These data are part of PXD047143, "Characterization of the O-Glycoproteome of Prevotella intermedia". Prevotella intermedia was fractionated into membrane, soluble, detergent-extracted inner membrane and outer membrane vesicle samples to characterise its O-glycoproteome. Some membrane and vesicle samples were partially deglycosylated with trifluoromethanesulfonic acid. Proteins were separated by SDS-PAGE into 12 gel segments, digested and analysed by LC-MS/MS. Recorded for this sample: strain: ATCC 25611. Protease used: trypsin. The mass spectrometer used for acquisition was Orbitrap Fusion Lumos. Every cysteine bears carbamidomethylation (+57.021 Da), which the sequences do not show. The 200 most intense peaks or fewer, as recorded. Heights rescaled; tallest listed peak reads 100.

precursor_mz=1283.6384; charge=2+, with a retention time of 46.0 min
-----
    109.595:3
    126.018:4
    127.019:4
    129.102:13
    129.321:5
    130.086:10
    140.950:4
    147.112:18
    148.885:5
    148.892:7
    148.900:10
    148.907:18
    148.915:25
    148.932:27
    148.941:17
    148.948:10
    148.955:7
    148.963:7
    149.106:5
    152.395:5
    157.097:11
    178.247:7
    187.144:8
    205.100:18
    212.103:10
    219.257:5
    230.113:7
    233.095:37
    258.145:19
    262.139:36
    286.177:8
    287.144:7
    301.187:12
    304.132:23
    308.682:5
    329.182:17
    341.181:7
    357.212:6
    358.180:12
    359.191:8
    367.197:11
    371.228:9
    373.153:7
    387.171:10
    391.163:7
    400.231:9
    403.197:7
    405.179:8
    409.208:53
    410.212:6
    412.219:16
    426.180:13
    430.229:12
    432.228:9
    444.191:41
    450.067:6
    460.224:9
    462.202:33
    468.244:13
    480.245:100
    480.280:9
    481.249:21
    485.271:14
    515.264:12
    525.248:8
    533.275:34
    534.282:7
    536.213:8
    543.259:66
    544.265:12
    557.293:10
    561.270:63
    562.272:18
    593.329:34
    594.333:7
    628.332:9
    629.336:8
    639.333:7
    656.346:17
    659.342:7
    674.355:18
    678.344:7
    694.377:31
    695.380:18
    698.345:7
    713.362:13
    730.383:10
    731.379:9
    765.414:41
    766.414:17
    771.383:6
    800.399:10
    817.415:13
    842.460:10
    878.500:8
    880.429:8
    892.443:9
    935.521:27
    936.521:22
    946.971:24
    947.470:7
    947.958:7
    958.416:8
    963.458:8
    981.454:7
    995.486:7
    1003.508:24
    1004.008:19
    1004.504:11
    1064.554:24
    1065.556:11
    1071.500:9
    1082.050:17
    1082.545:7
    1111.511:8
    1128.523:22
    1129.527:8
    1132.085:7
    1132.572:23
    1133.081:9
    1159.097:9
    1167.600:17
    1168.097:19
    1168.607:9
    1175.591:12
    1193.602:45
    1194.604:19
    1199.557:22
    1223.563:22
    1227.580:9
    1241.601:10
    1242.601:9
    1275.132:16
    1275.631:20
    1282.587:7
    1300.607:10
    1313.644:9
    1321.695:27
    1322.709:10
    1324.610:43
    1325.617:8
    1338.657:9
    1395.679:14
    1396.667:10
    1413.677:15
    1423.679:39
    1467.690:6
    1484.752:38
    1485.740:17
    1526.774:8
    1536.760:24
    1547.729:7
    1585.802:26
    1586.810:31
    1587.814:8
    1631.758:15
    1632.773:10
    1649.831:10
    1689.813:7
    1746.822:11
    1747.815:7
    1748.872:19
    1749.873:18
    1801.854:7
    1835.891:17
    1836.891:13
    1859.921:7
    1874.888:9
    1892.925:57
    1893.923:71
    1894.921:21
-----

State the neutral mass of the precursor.
2565.262 Da. Working: subtract the proton mass 1.00728 from the m/z, then multiply by 2.

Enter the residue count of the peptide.
Peptide length = 24 residues.

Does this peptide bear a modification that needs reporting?
No, nothing to report.

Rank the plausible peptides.
TMATGVIGSYTYKEEGIATIAFDK
Estimated confidence: secure
Other contenders: none

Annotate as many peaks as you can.
129.10 [y1-H2O], 130.09 [y1-NH3], 147.11 [y1], 157.10 [internal-GV], 205.10 [a2], 212.10 [internal-ATG-H2O], 230.11 [internal-ATG], 233.10 [b2], 258.15 [internal-KE], 262.14 [y2], 286.18 [internal-IAT], 304.13 [b3], 329.18 [internal-ATGV], 357.21 [internal-VIGS], 371.23 [internal-TGVI], 387.17 [b4-H2O], 405.18 [b4], 409.21 [y3], 410.21 [y3 isotope], 444.19 [b5-H2O], 462.20 [b5], 480.25 [y4], 481.25 [y4 isotope], 533.28 [a6], 534.28 [a6 isotope], 543.26 [b6-H2O], 544.27 [b6-H2O isotope], 561.27 [b6], 562.27 [b6 isotope], 593.33 [y5], 594.33 [y5 isotope], 656.35 [b7-H2O], 674.36 [b7], 694.38 [y6], 695.38 [y6 isotope], 713.36 [b8-H2O], 765.41 [y7], 766.41 [y7 isotope], 800.40 [b9-H2O], 878.50 [y8], 935.52 [y9], 936.52 [y9 isotope], 946.97 [y17^2], 947.47 [y17^2 isotope], 963.46 [b10-H2O], 1003.51 [y18^2], 1004.01 [y18^2 isotope], 1004.50 [y18^2 2nd isotope], 1064.55 [y10], 1065.56 [y10 isotope], 1132.09 [y21^2], 1167.60 [y22^2], 1168.10 [y22^2 isotope], 1168.61 [y22^2 2nd isotope], 1175.59 [y11-H2O], 1193.60 [y11], 1194.60 [y11 isotope], 1227.58 [b12-H2O], 1275.13 [p-NH3^2], 1275.63 [p-NH3^2 isotope], 1321.70 [y12], 1322.71 [y12 isotope], 1484.75 [y13], 1585.80 [y14], 1586.81 [y14 isotope], 1587.81 [y14 2nd isotope], 1631.76 [b15], 1632.77 [b15 isotope], 1748.87 [y15], 1749.87 [y15 isotope], 1801.85 [b17], 1835.89 [y16], 1836.89 [y16 isotope], 1892.93 [y17], 1893.92 [y17 isotope], 1894.92 [y17 2nd isotope]
Likely interfering peptide: YAVENNNNLLVTGYADSATGTPQR, charge 2, m/z 1284.62; its peaks: 400.23 [y3], 659.34 [y6], 730.38 [y7], 817.42 [y8], 1223.56 [y12], 1324.61 [y13], 1423.68 [y14], 1536.76 [y15]